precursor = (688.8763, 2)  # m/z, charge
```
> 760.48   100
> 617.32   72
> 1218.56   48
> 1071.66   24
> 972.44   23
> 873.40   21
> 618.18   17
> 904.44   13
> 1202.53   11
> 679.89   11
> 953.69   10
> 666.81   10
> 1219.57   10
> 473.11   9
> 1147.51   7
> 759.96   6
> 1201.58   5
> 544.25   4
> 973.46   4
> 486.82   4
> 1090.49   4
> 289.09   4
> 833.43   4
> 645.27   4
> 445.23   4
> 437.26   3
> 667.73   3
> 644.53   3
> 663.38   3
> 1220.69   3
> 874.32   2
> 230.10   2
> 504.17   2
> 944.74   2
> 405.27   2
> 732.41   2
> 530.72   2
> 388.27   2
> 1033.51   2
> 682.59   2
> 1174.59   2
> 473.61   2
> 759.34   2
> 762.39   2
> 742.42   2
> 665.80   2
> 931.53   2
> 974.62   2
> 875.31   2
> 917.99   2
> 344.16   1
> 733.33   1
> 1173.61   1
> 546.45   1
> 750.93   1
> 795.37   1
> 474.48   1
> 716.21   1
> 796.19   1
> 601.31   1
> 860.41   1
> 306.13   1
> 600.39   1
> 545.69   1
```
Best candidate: (tmt)-GGEATDIVVMR
Certainty: 99%
Precursor error: +3.5 ppm | Bond coverage: 10 of 10 | Measured neutral mass: 1375.738 Da | Termini: one end was not made by the enzyme | Order taken from the database: none
Fragment annotation: y2-NH3 289.09, y2 306.13, b2 344.16, y3-NH3 388.27, y3 405.27, a3 445.23, b3 473.11, y4 504.17, b4 544.25, y5 617.32, y5 M+1 618.18, b5 645.27, p-H2O++ 679.89, b6 760.48, y7 833.43, b7 873.40, b7 M+1 874.32, y8 904.44, b8 972.44, b8 M+1 973.46, y9 1033.51, b9 1071.66, y10 1090.49, a10 1174.59, b10 1202.53

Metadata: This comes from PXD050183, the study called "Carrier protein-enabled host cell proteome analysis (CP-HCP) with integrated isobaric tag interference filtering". The analysed material came from Escherichia coli. Conditions of this sample: strain: DH5-alpha; material: cell lysate digest; medium: LB broth. Protein digestion was performed with trypsin. MS/MS on Orbitrap Fusion, fragmentation by CID. Expect fragment mass errors of up to 0.5 m/z.